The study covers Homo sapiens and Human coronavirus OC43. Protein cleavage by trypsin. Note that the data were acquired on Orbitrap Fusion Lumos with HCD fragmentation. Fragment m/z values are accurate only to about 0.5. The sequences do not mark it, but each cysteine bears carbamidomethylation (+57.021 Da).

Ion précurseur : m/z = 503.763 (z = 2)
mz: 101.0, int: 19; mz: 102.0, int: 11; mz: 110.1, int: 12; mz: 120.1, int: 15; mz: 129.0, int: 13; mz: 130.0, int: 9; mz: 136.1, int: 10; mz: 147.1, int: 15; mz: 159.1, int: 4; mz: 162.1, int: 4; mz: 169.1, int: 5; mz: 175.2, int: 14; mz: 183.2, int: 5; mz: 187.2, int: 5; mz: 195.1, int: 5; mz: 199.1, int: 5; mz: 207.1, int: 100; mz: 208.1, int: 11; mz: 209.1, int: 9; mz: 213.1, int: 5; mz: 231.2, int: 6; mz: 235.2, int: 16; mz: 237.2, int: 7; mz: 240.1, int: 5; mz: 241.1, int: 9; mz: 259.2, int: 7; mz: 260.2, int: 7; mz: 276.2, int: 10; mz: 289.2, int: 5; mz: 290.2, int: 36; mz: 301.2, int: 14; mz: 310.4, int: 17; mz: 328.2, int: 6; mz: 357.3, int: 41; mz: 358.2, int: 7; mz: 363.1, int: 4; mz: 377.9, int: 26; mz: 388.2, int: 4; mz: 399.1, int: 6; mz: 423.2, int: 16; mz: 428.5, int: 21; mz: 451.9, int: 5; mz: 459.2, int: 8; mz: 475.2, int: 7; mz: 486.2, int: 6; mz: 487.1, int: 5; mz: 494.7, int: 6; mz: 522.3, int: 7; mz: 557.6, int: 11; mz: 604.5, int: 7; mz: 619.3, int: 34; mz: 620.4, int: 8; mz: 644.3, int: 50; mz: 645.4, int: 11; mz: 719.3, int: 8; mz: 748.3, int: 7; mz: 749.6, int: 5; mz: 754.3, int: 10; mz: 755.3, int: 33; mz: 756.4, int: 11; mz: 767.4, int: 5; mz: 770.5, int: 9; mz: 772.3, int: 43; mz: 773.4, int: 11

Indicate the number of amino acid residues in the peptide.
Number of residues: 9.

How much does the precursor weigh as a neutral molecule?
In daltons, 1005.511, from (m/z − 1.00728) × 2.

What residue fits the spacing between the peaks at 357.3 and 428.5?
The spacing of 71.2 matches alanine (A), whose residue mass is 71.0.

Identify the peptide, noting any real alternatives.
SFQSEAPLK
Match probability: 99%

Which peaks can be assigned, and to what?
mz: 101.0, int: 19 unassigned; mz: 102.0, int: 11 unassigned; mz: 110.1, int: 12 unassigned; mz: 120.1, int: 15 immonium F; mz: 129.0, int: 13 y1-H2O; mz: 130.0, int: 9 unassigned; mz: 136.1, int: 10 unassigned; mz: 147.1, int: 15 y1; mz: 159.1, int: 4 unassigned; mz: 162.1, int: 4 unassigned; mz: 169.1, int: 5 unassigned; mz: 175.2, int: 14 unassigned; mz: 183.2, int: 5 unassigned; mz: 187.2, int: 5 unassigned; mz: 195.1, int: 5 unassigned; mz: 199.1, int: 5 unassigned; mz: 207.1, int: 100 a2; mz: 208.1, int: 11 unassigned; mz: 209.1, int: 9 unassigned; mz: 213.1, int: 5 unassigned; mz: 231.2, int: 6 unassigned; mz: 235.2, int: 16 b2; mz: 237.2, int: 7 unassigned; mz: 240.1, int: 5 unassigned; mz: 241.1, int: 9 unassigned; mz: 259.2, int: 7 unassigned; mz: 260.2, int: 7 unassigned; mz: 276.2, int: 10 unassigned; mz: 289.2, int: 5 unassigned; mz: 290.2, int: 36 unassigned; mz: 301.2, int: 14 unassigned; mz: 310.4, int: 17 unassigned; mz: 328.2, int: 6 unassigned; mz: 357.3, int: 41 y3; mz: 358.2, int: 7 y3 M+1; mz: 363.1, int: 4 b3; mz: 377.9, int: 26 unassigned; mz: 388.2, int: 4 unassigned; mz: 399.1, int: 6 unassigned; mz: 423.2, int: 16 unassigned; mz: 428.5, int: 21 y4; mz: 451.9, int: 5 unassigned; mz: 459.2, int: 8 unassigned; mz: 475.2, int: 7 unassigned; mz: 486.2, int: 6 unassigned; mz: 487.1, int: 5 unassigned; mz: 494.7, int: 6 unassigned; mz: 522.3, int: 7 unassigned; mz: 557.6, int: 11 unassigned; mz: 604.5, int: 7 unassigned; mz: 619.3, int: 34 unassigned; mz: 620.4, int: 8 unassigned; mz: 644.3, int: 50 y6; mz: 645.4, int: 11 y6 M+1; mz: 719.3, int: 8 unassigned; mz: 748.3, int: 7 unassigned; mz: 749.6, int: 5 unassigned; mz: 754.3, int: 10 unassigned; mz: 755.3, int: 33 unassigned; mz: 756.4, int: 11 unassigned; mz: 767.4, int: 5 unassigned; mz: 770.5, int: 9 unassigned; mz: 772.3, int: 43 y7; mz: 773.4, int: 11 y7 M+1

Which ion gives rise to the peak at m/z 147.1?
The peak at m/z 147.1 comes from y1, that is, the last residue (K), charge 1+.